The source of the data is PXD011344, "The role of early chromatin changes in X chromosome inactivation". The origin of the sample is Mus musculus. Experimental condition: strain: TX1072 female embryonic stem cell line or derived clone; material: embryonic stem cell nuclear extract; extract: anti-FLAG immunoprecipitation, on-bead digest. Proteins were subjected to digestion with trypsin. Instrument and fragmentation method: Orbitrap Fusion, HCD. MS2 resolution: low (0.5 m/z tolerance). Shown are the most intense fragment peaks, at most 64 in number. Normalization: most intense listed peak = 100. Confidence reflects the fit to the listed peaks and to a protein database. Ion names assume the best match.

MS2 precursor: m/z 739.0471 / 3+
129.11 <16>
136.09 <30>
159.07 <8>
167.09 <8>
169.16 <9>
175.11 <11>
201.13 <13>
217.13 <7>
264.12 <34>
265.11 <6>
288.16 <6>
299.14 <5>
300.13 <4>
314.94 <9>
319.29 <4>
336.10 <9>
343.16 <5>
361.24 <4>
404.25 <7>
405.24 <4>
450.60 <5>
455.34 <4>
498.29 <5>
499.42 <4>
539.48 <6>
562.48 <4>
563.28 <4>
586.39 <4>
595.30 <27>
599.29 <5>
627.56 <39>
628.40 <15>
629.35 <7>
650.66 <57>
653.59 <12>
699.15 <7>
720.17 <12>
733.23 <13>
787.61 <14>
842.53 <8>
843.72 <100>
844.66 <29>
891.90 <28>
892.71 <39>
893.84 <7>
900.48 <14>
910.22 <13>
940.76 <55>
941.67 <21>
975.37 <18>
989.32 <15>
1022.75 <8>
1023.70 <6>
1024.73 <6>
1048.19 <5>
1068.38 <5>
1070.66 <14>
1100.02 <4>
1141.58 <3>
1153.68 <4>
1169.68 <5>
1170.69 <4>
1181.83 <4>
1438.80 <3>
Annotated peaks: y1 +R (175.11), y3 2+ +AA (159.07), y6 +FSV (650.66), y12 2+ (653.59), y16 2+ (843.72), y17 3+ +P (595.30), y18 2+ +P (940.76), y18 3+ (627.56), b2 +AP (169.16), b3 +S(+79.97) (336.10), b17 2+ (900.48), y10-H2O 2+ (539.48), y19-H3PO4 2+ (975.37), b10-H3PO4 2+ (455.34), b11-H3PO4 (1022.75), a6 (599.29), parent-H2O 3+ (733.23)
Rank 1: APS(+79.97)PPPLGLPLRSDSFSVAAR (near certain, 98%)
Modified residues: phosphorylation on S3; Elemental formula: C96H156N27O31P; Theoretical neutral mass: 2214.1198 Da; Error: -0.2 ppm; Intensity explained: 46%; Backbone bonds with an ion: 9 of 20; Species: Mus musculus